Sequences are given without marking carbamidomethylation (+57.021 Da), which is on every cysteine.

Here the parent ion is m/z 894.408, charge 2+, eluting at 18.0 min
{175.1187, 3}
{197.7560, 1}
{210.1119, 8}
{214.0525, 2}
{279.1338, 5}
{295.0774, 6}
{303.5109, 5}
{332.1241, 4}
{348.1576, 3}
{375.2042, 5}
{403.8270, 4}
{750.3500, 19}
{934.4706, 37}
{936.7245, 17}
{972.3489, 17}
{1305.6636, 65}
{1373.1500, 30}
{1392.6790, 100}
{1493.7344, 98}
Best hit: M[Oxidation]M[Oxidation]TSGGGSIALCSSAVAR
Probability correct: 90%
Modifications: oxidation on M1 and oxidation on M2 | Matched intensity: 77% | Bond coverage: 6 of 17 | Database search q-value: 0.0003 | Species: Chlamydomonas reinhardtii | Precursor neutral mass: 1786.801 Da | Residues whose order the peaks leave open: G5-I9, A10-L11, C12-A17
Peak labels: 1392.6790 is y_15 | 1493.7344 is y_16 | 1305.6636 is y_14 | 934.4706 is y_9 | 750.3500 is y_7 | 295.0774 is b_2 | 332.1241 is b_3-CH4SO | 175.1187 is y_1

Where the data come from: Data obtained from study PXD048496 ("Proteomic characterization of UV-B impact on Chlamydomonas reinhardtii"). The origin of the sample is Chlamydomonas reinhardtii. The study examines how UV-B exposure changes the proteome of the green alga Chlamydomonas reinhardtii, with attention to photoprotection and light-harvesting complex proteins. Cells were exposed to UV-B or kept under a UV-B-blocking filter, both under dim white light, for 16 h, in three biological replicates each. Peptides were generated by digestion with trypsin. Acquisition instrument: Q Exactive HF.